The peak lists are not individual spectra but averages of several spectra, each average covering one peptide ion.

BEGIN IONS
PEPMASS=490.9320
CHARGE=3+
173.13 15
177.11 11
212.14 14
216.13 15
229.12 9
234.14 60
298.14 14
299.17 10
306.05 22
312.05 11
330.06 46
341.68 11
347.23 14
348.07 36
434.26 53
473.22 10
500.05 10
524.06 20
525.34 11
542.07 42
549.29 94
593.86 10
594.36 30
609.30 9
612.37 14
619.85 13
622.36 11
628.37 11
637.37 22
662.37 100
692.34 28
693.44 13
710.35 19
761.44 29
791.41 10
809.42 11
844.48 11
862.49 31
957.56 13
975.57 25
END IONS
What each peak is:
* 662.37 = y6
* 549.29 = y5
* 234.14 = y2
* 434.26 = y4
* 862.49 = y8
* 761.44 = y7
* 692.34 = b6-H2O
* 975.57 = y9
* 637.37 = y12-H3PO4++
* 710.35 = b6
* 216.13 = y2-H2O
* 612.37 = b6-H3PO4
* 347.23 = y3
* 957.56 = y9-H2O
* 809.42 = b7
* 844.48 = y8-H2O
* 593.86 = y11-H3PO4++
* 791.41 = b7-H2O
* 229.12 = internal-LD
* 609.30 = b5
Assignment: VST(+79.97)KLTVLDSLSK (prob. 75%); VS(+79.97)TKLTVLDSLSK (prob. 25%)
The peaks do not settle the modification site.
From protein: Phosphoglycerate kinase (pgk, P0A799) | Taxon: Escherichia coli

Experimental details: The sample comes from Escherichia coli. Fragmentation type: HCD.